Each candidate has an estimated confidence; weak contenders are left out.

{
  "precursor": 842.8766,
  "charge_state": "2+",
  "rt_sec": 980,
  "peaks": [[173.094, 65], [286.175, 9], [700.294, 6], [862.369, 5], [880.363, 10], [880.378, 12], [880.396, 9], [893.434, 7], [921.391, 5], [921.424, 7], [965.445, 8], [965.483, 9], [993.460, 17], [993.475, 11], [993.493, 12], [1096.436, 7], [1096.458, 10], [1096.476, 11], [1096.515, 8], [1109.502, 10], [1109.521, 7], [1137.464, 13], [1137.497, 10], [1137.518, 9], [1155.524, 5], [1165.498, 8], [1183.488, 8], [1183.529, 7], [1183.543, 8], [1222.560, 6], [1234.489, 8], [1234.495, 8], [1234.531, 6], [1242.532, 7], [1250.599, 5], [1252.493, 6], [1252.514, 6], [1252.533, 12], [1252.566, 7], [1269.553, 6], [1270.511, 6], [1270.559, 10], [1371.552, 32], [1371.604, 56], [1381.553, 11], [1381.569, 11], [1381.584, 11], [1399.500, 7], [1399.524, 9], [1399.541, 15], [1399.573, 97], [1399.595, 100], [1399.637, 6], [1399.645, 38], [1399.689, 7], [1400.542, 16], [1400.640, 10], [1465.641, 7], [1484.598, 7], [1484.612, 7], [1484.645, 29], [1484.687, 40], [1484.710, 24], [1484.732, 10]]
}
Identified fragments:
y2: 173.094
y3: 286.175
b8: 880.378
b9: 993.460
b10: 1096.476
b11: 1183.488
b13: 1399.573
b13++: 700.294
b8-H2O: 862.369
b11-H2O: 1165.498
b12-H2O: 1252.533
b13-H2O: 1381.569
Best match: FDTDRSGTICSSELPG
Reliability: highly likely
Monoisotopic mass: 1683.7410 Da; Share of listed intensity explained: 27%; Bond coverage: 6 of 15; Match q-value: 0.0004; Source protein: Calpain small subunit 1 (CAPNS1, P04632); Position in protein: 181-196; Observed mass: 1683.739 Da; Order not shown by the fragments: F1-T8, S12-E13, P15-G16

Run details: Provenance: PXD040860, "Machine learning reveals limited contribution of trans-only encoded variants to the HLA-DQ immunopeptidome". Source organism: Homo sapiens. The sample: run type: fraction series; strain: IHW09090; material: HLA-homozygous B lymphoblastoid cells; medium: RPMI with 15% fetal bovine serum and sodium pyruvate; extract: HLA-DQ-bound peptides (SPVL3 antibody affinity eluate); fraction: RP-HPLC fraction 20. Enzyme field: none; sample not digested. Spectra from TripleTOF 5600.